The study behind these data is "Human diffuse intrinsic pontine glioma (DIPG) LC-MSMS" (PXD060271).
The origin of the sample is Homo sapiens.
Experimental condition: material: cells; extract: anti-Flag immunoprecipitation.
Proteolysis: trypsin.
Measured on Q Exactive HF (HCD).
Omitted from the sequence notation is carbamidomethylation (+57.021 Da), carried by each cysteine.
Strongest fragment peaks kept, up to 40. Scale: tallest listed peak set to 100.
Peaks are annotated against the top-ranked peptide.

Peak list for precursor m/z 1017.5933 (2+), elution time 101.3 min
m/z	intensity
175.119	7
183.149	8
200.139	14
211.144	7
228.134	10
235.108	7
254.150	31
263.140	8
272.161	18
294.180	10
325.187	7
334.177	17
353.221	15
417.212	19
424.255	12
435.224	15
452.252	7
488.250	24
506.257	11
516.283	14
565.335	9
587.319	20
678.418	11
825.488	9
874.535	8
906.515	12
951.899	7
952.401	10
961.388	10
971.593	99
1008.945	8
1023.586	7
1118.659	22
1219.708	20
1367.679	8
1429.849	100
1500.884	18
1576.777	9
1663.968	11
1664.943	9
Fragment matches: 294.18 [y2 +FK], 874.54 [y8], 971.59 [y9 +P], 1118.66 [y10 +F], 1219.71 [y11 +T], 1429.85 [y13 +PI], 1500.88 [y14 +A], 272.16 [b3 +VAT], 254.15 [b3-H2O], 353.22 [b4-H2O], 516.28 [b5-H2O], 587.32 [b6-H2O], 183.15 [internal-PI-CO], 211.14 [internal-PI], 235.11 [internal-YA], 263.14 [internal-VY], 334.18 [internal-VYA], 435.22 [internal-ATVY], 452.25 [internal-PPASV], 565.34 [internal-PPASVL]
Candidate sequences:
1. VATVYAPITFPPASVLLFK	0.99
Molecular formula: C101H156N20O24
Precursor error: +5.9 ppm
Cleavages seen: 8 of 18
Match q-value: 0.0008
Protein: Pre-rRNA-processing protein TSR1 homolog (TSR1, Q2NL82)
Neutral mass: 2033.172 Da
Order not fixed by the main ion series: V1-T3, V4-Y5, P7-I8, P12-L17, F18-K19